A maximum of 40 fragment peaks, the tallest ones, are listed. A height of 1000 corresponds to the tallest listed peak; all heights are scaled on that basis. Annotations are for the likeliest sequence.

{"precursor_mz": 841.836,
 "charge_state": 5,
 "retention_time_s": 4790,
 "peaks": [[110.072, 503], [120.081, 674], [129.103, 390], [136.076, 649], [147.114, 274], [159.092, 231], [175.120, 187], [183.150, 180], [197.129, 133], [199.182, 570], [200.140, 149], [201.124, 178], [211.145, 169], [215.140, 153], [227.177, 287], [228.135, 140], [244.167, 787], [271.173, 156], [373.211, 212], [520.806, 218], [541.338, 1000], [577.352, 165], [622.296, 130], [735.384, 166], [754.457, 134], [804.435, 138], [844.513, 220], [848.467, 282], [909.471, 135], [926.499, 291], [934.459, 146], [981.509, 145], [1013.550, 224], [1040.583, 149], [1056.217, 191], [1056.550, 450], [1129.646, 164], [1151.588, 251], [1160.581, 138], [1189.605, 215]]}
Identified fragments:
y1	147.114
y2	244.167
y5	541.338
y5(2+)	271.173
y7	754.457
y9	926.499
b2	227.177
b7	735.384
b8	848.467
b11	1129.646
y1-H2O	129.103
y9-NH3	909.471
b10-H2O(2+)	520.806
a2	199.182
int(LP-CO)	183.150
int(VP)	197.129
int(LN-CO)	200.140
int(SL)	201.124
int(LP)	211.145
int(IT)	215.140
int(LN)	228.135
imm. H	110.072
imm. Y	136.076
Call: ILENAGHLPLAYITATAHGLNDTAEHLAEELGDNVPSLPK (0.90)
Modifications: none | Calculated monoisotopic mass: 4204.1441 Da | Intensity explained: 65% | Neutral mass: 4204.144 Da | Residues whose order the peaks leave open: E3-H7, P9-A11, Y12-L31, G32-D33, N34-V35, P36-L38

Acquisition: Protease used: trypsin. For these spectra the fragmentation method was HCD.